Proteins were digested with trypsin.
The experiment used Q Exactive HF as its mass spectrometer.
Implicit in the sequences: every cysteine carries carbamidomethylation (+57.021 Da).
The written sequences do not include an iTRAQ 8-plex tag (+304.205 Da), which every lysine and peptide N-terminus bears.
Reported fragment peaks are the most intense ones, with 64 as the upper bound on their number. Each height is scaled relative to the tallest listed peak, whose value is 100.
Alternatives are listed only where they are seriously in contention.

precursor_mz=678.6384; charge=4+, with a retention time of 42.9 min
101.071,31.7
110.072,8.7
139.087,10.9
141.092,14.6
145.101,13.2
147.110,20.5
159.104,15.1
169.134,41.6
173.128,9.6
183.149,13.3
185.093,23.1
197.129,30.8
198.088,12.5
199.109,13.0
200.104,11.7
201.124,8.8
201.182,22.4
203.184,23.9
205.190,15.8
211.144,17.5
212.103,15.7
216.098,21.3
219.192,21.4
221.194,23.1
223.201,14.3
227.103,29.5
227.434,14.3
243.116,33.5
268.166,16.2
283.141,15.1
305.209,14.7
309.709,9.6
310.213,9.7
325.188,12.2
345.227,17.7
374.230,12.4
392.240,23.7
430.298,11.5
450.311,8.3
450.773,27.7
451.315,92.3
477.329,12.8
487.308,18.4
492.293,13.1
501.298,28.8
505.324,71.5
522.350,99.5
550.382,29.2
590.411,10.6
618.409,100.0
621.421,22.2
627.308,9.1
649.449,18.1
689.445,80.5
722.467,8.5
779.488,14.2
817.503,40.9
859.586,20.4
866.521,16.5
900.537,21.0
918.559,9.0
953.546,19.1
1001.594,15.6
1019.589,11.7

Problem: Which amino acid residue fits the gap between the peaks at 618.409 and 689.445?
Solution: The residue matching the gap of 71.036 is alanine (A), residue mass 71.037.

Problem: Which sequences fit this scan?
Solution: SLLAQTTPVAGSQSLSSGTVAK
Match confidence: 99%
Next best: none close

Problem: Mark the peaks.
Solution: 101.07 Q immonium, 169.13 internal PV-CO, 173.13 internal SL-CO, 197.13 internal PV, 198.09 internal SQ-H2O, 201.12 internal SL, 216.10 internal SQ, 268.17 internal PVA, 305.21 tag ion, 392.24 b1, 451.32 y1, 477.33 a2, 487.31 b2-H2O, 505.32 b2, 522.35 y2, 590.41 a3, 618.41 b3, 621.42 y3, 689.45 b4, 722.47 y4, 779.49 y5, 817.50 b5, 866.52 y6, 900.54 b6-H2O, 918.56 b6, 953.55 y7, 1001.59 b7-H2O, 1019.59 b7

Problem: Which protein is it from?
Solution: Serine/arginine repetitive matrix 2 (SRRM2, A0A452E7K6), residues 2392 to 2413; the same sequence is also encoded elsewhere (other genes: 1).